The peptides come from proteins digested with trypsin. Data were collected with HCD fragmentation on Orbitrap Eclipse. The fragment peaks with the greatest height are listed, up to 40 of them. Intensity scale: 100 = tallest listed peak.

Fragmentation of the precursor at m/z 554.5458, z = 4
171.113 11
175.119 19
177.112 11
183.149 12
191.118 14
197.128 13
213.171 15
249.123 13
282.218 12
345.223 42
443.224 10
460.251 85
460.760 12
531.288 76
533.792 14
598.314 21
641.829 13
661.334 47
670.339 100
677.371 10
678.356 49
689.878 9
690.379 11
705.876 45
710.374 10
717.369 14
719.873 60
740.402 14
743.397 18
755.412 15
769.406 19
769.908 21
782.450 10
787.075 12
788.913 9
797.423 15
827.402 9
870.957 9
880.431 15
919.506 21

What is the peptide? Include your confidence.
AVVDQRLHFESGVVFAN[+0.9840]GIR - near certain, 99%

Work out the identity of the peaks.
175.119  y1
345.223  y3
460.251  y4
531.288  y5
678.356  y6
171.113  b2
782.450  b7
919.506  b8
533.792  b9++
598.314  b10++
641.829  b11++
670.339  b12++
719.873  b13++
769.406  b14++
443.224  y4-NH3
661.334  y6-NH3
769.908  b14++ iso1